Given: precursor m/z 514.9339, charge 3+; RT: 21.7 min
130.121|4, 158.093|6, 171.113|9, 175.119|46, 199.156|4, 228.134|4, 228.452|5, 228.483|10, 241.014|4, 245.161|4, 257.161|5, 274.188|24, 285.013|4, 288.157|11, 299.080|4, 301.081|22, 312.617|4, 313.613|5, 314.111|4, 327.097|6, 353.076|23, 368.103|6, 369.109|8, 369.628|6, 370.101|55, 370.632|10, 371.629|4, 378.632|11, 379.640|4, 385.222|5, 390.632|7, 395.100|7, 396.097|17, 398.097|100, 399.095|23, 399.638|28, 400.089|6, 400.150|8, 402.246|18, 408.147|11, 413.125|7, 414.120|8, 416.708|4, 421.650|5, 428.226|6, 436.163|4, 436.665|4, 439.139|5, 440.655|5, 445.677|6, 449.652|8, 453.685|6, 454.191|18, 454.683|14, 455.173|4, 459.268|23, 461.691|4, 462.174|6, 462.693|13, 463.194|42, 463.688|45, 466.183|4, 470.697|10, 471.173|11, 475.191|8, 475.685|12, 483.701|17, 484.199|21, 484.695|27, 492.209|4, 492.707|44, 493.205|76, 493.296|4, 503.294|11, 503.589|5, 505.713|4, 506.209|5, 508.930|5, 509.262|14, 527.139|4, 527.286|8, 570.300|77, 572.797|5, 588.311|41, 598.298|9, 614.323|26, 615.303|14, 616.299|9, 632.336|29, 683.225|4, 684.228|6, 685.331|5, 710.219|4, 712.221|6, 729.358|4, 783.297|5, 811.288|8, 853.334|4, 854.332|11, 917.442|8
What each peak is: 175.12 y1, 288.16 b4++, 416.71 b7++, 572.80 b10++, 158.09 y1-NH3, 685.33 y12-NH3++, 508.93 p-H2O+++, 509.26 p-NH3+++
First choice: RFRDAGELAQHSR [good]
Modifications: none | Chemical formula: C64H103N25O20 | Calculated monoisotopic mass: 1541.7811 Da | Precursor mass error: -0.8 ppm | Observed mass: 1541.780 Da

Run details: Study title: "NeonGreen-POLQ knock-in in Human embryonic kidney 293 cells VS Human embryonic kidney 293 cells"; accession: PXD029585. The sample is from Homo sapiens. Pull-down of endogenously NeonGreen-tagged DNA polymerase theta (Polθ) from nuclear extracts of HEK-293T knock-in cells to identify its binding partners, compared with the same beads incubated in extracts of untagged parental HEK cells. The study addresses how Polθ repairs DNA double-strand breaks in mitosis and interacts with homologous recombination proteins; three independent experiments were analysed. Conditions of this sample: strain: HEK-293T; material: nuclear extract; extract: mNeonGreen-Trap immunoprecipitation. Enzyme: trypsin. Fragmentation was carried out by HCD, with Orbitrap Exploris 480 as the instrument.